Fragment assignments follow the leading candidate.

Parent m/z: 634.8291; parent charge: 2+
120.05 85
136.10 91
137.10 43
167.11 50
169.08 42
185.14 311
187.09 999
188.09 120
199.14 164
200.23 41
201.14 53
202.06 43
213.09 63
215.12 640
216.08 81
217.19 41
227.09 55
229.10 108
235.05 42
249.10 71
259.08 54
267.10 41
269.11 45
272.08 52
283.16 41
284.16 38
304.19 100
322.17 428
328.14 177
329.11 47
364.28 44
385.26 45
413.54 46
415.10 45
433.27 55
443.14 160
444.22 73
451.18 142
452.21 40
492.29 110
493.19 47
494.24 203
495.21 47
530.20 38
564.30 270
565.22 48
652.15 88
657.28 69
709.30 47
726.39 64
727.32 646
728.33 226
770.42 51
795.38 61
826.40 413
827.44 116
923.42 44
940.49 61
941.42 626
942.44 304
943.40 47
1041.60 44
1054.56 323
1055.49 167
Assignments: 136.10: Y immonium, 167.11: y1-H2O+, 185.14: y1+, 187.09: a2+, 215.12: b2+, 304.19: y2-H2O+, 322.17: y2+, 328.14: b3+, 364.28: y5++, 415.10: a4+, 433.27: y3-H2O+, 443.14: b4+, 451.18: y3+, 452.21: y3+ isotope, 564.30: y4+, 565.22: y4+ isotope, 709.30: y5-H2O+, 727.32: y5+, 728.33: y5+ isotope, 826.40: y6+, 827.44: y6+ isotope, 923.42: y7-H2O+, 941.42: y7+, 942.44: y7+ isotope, 1054.56: y8+, 1055.49: y8+ isotope
Leading candidate: DVLDVYIEHR(+10)
Est. probability: 99%
Could also be: none found
Modified residues: a heavy SILAC label on R10
Intensity explained: 73%
Bonds covered: 8 of 9
Order taken from the database: D1-V2

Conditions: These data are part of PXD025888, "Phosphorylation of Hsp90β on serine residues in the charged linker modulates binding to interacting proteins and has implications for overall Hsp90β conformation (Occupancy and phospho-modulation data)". This sample is of Homo sapiens origin. MS/MS acquired on Orbitrap Fusion. Low-resolution MS/MS; allow 0.5 m/z on fragment masses.